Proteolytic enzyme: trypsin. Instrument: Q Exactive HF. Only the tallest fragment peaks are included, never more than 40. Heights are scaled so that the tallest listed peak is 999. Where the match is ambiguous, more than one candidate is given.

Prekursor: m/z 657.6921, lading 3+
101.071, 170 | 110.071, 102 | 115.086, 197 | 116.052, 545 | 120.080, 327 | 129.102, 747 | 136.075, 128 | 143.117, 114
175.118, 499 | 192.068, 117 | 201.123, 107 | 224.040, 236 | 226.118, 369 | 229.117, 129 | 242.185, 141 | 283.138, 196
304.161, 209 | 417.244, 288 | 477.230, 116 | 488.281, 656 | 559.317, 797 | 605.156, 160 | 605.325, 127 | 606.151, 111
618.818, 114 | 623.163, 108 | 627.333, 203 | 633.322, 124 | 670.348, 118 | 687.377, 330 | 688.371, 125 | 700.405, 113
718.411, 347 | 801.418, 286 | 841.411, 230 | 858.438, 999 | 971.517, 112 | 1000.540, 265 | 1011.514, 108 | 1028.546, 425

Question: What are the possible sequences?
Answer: IKLDFTPQGLGNQAAIER
Certainty: near certain, 98%

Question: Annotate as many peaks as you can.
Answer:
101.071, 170 imm Q | 110.071, 102 ? | 115.086, 197 ? | 116.052, 545 ? | 120.080, 327 imm F | 129.102, 747 ? | 136.075, 128 ? | 143.117, 114 ?
175.118, 499 y1 | 192.068, 117 ? | 201.123, 107 int. LD-CO | 224.040, 236 ? | 226.118, 369 int. PQ | 229.117, 129 int. LD | 242.185, 141 b2 | 283.138, 196 int. PQG
304.161, 209 y2 | 417.244, 288 y3 | 477.230, 116 int. LDFT | 488.281, 656 y4 | 559.317, 797 y5 | 605.156, 160 ? | 605.325, 127 ? | 606.151, 111 ?
618.818, 114 y12-NH3++ | 623.163, 108 ? | 627.333, 203 y12++ | 633.322, 124 ? | 670.348, 118 y6-NH3 | 687.377, 330 y6 | 688.371, 125 ? | 700.405, 113 b6-H2O
718.411, 347 b6 | 801.418, 286 y7 | 841.411, 230 y8-NH3 | 858.438, 999 y8 | 971.517, 112 y9 | 1000.540, 265 b9 | 1011.514, 108 y10-NH3 | 1028.546, 425 y10